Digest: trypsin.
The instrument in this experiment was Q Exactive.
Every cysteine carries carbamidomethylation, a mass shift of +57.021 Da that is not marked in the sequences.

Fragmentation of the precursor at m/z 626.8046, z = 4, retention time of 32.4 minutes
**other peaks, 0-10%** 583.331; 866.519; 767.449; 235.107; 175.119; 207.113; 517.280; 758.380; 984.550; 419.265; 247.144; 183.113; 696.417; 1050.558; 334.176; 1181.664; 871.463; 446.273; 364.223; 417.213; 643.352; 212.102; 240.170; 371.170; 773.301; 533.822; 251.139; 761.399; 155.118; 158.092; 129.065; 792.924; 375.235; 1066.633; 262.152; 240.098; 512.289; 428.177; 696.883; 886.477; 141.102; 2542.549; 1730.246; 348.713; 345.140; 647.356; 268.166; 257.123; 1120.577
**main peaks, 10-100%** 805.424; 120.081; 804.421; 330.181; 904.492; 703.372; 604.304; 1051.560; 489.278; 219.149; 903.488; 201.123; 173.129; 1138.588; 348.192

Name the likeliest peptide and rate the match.
1. QQNCQGGFSSTQDTVVALHALSR, secure, 99%

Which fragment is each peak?
- 175.119: y1
- 262.152: y2
- 375.235: y3
- 446.273: y4
- 583.331: y5
- 696.417: y6
- 348.713: y6++
- 767.449: y7
- 866.519: y8
- 1066.633: y10
- 533.822: y10++
- 1181.664: y11
- 792.924: y15++
- 257.123: b2
- 371.170: b3
- 773.301: b7
- 158.092: y1-NH3
- 696.883: y13-H2O++
- 240.098: b2-NH3
- 345.140: internal-TQD
- 120.081: imm(F)
Likely also present: LSFVTVDSNLR [z=2] - b2 201.123, b3 348.192, y4 489.278, y5 604.304, y6 703.372, y7 804.421, y8 903.488, y9 1050.558